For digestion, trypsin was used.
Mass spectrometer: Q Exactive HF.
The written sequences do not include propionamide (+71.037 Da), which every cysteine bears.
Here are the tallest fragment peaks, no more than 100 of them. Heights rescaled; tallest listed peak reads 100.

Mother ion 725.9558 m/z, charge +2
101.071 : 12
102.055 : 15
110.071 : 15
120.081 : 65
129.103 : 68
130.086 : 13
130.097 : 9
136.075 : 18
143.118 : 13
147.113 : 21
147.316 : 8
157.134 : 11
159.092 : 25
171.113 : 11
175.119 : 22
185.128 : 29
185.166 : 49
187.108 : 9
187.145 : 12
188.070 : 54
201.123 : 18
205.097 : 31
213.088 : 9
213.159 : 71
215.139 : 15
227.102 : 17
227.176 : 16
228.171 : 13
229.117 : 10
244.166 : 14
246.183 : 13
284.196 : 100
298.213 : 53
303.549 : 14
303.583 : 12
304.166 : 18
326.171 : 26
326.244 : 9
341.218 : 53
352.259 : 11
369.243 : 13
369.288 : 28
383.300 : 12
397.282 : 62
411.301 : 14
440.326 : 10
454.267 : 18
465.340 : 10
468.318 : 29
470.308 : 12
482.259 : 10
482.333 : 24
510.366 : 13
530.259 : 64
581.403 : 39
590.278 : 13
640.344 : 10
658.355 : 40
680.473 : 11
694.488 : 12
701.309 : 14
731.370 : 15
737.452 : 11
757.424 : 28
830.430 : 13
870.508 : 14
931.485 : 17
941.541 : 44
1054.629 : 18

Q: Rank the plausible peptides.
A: VLALLALVKPEVW 99%

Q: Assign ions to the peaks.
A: 102.055: Imm-E; 159.092: Imm-W; 185.166: a2; 205.097: y1; 213.159: b2; 284.196: b3; 298.213: int(LAL); 304.166: y2; 326.171: int(PEV); 369.288: a4; 397.282: b4; 454.267: int(VKPE); 510.366: b5; 530.259: y4; 581.403: b6; 640.344: y5-H2O; 658.355: y5; 694.488: b7; 757.424: y6; 870.508: y7; 941.541: y8; 1054.629: y9